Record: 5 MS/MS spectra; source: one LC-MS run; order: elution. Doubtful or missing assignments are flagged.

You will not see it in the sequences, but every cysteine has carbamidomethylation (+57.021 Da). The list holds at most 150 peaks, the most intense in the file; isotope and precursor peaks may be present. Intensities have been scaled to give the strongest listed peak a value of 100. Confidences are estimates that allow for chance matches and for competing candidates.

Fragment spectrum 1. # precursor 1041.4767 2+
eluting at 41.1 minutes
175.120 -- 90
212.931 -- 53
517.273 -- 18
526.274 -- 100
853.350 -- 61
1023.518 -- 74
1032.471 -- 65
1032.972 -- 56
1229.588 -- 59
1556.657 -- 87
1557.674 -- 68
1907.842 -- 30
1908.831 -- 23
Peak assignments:
| m/z | ion |
|---|---|
| 175.120 | y1 |
| 526.274 | y4 |
| 853.350 | b8 |
| 1032.471 | prec-H2O^2 |
| 1032.972 | prec-H2O^2 isotope |
| 1229.588 | y11 |
| 1556.657 | b15 |
| 1907.842 | b18 |
| 1908.831 | b18 isotope |
Potential peptides:
- VEITESGDTGYIPGDHVDR, carrying a sodium ion in place of a proton (+21.982 Da) at an undetermined site (prob. 0.40)

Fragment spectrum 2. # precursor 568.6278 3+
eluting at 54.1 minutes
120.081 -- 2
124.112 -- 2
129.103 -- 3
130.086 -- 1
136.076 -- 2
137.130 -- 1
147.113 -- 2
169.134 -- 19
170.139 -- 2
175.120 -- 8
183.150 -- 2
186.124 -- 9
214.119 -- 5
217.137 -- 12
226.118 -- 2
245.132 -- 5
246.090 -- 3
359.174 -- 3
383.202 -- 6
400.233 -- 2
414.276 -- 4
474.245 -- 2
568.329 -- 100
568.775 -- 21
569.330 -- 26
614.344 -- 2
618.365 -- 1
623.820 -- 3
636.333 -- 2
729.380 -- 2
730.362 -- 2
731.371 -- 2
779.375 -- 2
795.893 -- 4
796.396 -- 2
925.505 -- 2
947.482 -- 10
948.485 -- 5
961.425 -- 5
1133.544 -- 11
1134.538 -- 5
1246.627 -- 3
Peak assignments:
| m/z | ion |
|---|---|
| 129.103 | y1-H2O |
| 130.086 | y1-NH3 |
| 147.113 | y1 |
| 217.137 | a2 |
| 226.118 | internal-AGP |
| 245.132 | b2 |
| 359.174 | b3 |
| 414.276 | y4 |
| 614.344 | y6 |
| 623.820 | y12^2 |
| 729.380 | y7 |
| 730.362 | y14^2 |
| 779.375 | b7 |
| 795.893 | y15^2 |
| 796.396 | y15^2 isotope |
| 925.505 | y9 |
| 1133.544 | y11 |
| 1134.538 | y11 isotope |
| 1246.627 | y12 |
Potential peptides:
- IMNVIGEPVDEAGPIK + a sodium ion in place of a proton (+21.982 Da) (site open) (prob. 0.90)

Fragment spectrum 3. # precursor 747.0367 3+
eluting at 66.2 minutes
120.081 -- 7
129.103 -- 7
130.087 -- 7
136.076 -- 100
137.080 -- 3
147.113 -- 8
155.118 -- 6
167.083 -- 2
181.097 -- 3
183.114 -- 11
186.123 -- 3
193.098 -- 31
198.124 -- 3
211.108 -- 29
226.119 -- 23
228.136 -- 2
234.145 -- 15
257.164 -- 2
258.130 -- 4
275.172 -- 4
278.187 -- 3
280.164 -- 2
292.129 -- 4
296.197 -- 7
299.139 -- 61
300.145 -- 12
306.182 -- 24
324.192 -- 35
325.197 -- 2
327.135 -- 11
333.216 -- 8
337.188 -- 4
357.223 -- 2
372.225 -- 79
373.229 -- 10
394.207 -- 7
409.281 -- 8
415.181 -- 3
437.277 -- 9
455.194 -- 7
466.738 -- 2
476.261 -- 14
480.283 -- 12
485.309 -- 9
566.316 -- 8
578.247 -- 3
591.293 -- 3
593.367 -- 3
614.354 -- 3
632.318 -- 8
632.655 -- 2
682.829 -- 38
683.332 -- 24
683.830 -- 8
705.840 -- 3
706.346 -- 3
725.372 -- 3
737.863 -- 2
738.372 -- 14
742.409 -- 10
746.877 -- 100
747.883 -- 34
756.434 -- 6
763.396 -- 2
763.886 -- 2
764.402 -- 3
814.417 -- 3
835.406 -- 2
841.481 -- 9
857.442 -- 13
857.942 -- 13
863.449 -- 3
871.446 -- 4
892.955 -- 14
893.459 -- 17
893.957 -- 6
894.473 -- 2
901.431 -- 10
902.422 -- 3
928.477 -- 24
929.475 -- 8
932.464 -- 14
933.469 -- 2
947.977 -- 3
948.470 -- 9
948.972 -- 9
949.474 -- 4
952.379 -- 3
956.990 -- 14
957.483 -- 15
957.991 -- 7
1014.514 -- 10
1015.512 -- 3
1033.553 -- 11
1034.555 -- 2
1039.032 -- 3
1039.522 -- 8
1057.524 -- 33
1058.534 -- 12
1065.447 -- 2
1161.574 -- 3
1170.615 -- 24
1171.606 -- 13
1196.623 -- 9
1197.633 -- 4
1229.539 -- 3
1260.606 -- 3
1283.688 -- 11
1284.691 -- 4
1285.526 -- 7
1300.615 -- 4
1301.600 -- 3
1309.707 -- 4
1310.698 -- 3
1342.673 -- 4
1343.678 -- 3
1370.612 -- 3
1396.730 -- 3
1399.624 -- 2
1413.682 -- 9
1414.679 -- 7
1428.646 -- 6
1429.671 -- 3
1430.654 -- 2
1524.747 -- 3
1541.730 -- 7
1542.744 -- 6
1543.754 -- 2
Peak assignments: none made
Potential peptides: no peptide assigned

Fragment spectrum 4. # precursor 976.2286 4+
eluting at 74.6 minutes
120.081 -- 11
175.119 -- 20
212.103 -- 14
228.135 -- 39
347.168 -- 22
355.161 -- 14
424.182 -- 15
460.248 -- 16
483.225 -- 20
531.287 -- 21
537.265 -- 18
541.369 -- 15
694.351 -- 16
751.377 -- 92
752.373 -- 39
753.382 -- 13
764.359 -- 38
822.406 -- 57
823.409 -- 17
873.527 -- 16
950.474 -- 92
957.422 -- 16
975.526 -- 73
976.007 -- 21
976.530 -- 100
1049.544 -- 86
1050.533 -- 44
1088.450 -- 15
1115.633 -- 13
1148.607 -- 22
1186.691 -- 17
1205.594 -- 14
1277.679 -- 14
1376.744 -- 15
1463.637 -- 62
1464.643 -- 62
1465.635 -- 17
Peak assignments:
| m/z | ion |
|---|---|
| 120.081 | immonium F |
| 175.119 | y1 |
| 212.103 | internal-PN |
| 228.135 | internal-VQ |
| 347.168 | y3 |
| 424.182 | internal-PNPD |
| 460.248 | y4 |
| 531.287 | y5 |
| 537.265 | internal-PNPDL |
| 694.351 | y6 |
| 751.377 | y7 |
| 822.406 | y8 |
| 823.409 | y8 isotope |
| 950.474 | y9 |
| 957.422 | b8 |
| 1049.544 | y10 |
| 1088.450 | b9 |
| 1148.607 | y11 |
| 1463.637 | b12 |
| 1464.643 | b12 isotope |
| 1465.635 | b12 2nd isotope |
Potential peptides:
- FDPNFHQAMFEVPNPDLPNNTVVQVVQAGYAIGDR with an M+2 precursor (prob. 0.75)
- FDPNFHQAMFEVPNPDLPNN[Deamidated]TVVQVVQAGYAIGDR with an M+1 precursor (prob. 0.05)
Deamidation and a 13C precursor both add about 1 Da.

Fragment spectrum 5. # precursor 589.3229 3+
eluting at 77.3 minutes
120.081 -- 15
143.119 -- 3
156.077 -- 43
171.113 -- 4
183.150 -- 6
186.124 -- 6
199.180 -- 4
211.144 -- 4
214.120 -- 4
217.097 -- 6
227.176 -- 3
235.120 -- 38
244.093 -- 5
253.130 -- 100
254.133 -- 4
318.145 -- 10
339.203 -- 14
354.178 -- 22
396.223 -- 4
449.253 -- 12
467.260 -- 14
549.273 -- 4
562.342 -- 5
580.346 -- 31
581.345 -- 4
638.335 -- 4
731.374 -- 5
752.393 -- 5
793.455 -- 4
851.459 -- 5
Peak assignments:
| m/z | ion |
|---|---|
| 120.081 | immonium F |
| 143.119 | internal-GL-CO |
| 156.077 | y1 |
| 171.113 | internal-GL |
| 183.150 | internal-PL-CO |
| 186.124 | internal-NV-CO |
| 199.180 | internal-IL-CO |
| 211.144 | internal-PL |
| 214.120 | internal-NV |
| 217.097 | b2-H2O |
| 227.176 | internal-IL |
| 235.120 | y2-H2O |
| 244.093 | internal-EN |
| 253.130 | y2 |
| 254.133 | y2 isotope |
| 318.145 | b3-H2O |
| 339.203 | internal-PLQ |
| 354.178 | y3 |
| 396.223 | internal-PLQG |
| 449.253 | y4-H2O |
| 467.260 | y4 |
| 562.342 | y5-H2O |
| 580.346 | y5 |
| 581.345 | y5 isotope |
| 731.374 | b7 |
| 793.455 | y7 |
Potential peptides:
- FSTPLQGLENVILTPH (prob. 0.90)

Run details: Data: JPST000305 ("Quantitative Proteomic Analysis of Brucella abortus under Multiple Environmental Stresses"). The sample was prepared from Brucella abortus. Proteins were digested with trypsin. Instrument used: Q Exactive.